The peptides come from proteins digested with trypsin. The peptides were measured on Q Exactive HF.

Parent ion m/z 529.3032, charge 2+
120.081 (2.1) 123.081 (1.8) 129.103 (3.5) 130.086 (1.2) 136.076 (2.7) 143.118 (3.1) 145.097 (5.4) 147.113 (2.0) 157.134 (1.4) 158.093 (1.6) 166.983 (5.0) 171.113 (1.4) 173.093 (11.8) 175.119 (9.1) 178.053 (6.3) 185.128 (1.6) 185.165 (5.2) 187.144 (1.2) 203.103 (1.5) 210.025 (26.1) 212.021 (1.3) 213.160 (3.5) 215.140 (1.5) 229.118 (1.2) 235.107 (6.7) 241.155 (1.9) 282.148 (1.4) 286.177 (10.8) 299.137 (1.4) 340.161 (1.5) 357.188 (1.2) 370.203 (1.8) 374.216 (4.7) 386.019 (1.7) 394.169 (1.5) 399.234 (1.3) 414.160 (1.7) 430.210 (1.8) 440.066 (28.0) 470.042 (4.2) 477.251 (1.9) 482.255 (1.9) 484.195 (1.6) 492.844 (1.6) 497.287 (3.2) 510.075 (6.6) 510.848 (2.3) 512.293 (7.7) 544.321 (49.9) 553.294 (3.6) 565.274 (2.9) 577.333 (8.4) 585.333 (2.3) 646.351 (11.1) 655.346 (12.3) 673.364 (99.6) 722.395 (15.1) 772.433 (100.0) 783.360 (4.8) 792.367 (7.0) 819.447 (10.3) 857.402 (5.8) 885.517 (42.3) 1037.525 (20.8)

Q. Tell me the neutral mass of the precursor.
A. Computed: 1056.592 Da. Method: (m/z − 1.00728) × 2.

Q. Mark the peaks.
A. 143.118 is internal GL-CO, 145.097 is a2, 157.134 is internal AL-CO, 158.093 is y1-NH3, 171.113 is internal GL, 173.093 is b2, 175.119 is y1, 185.128 is internal AL, 185.165 is internal LV-CO, 213.160 is internal LV, 229.118 is internal VE, 286.177 is b3, 357.188 is y3-NH3, 374.216 is y3, 544.321 is y5, 553.294 is b6-H2O, 673.364 is y6, 772.433 is y7, 885.517 is y8

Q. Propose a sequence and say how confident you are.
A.
#1 TALVEGLAQR (confidence 0.98)

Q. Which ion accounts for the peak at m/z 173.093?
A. Identity of m/z 173.093: b2 - the first 2 residues (TA), charge 1+.